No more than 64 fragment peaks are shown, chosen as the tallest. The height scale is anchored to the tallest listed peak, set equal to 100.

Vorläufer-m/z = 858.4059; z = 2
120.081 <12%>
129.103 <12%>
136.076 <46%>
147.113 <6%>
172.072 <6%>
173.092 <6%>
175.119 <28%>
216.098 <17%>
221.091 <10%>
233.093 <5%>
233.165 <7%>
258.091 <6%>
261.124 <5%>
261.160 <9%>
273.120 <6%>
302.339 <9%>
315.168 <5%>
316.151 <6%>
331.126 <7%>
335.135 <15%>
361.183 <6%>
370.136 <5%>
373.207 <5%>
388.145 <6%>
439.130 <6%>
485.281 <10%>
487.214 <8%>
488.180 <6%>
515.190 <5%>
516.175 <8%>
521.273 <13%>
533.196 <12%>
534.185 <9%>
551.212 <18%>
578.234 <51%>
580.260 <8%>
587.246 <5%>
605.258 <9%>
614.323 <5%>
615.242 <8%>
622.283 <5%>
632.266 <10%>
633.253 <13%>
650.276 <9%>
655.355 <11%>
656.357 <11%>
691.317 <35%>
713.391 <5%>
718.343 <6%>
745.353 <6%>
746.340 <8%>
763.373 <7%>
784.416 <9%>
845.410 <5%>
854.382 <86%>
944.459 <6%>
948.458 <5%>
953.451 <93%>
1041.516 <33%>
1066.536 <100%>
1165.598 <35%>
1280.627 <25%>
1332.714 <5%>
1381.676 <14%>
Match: YGNTDVIVYIGC[+57.0215]GER
Match probability: 99%
Modified residues: carbamidomethylation on C12 | Calculated monoisotopic mass: 1714.7985 Da | Precursor error: -0.7 ppm | Cleavages seen: 11 of 14 | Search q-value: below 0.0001 | Protein match: H(+)-transporting two-sector ATPase (QR46_3906, A0A132NQY7) | Protein's organism: Giardia duodenalis
Matched peaks:
- y1, 175.12
- y3, 361.18
- y5, 578.23
- y6, 691.32
- y7, 854.38
- y8, 953.45
- y9, 1066.54
- y10, 1165.60
- y11, 1280.63
- y12, 1381.68
- b2, 221.09
- b3, 335.14
- b5, 551.21
- b6, 650.28
- b5-H2O, 533.20
- b5-NH3, 534.19
- b6-H2O, 632.27
- b6-NH3, 633.25
- b7-H2O, 745.35
- b7-NH3, 746.34
- b8-NH3, 845.41
- a6, 622.28
- int GN, 172.07
- int NT, 216.10
- int GNT, 273.12
- int TDV, 316.15
- int NTD, 331.13
- int GNTD, 388.15
- imm Y, 136.08

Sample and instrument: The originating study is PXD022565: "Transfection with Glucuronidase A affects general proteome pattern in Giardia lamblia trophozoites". Organism(s): Giardia duodenalis assemblage B. The sample: strain: WBC6; material: trophozoites; genotype: wild type (untransfected); medium: modified TYI-S-33. Proteolysis was carried out with trypsin. Fragment spectra were generated by HCD and measured on Q Exactive HF.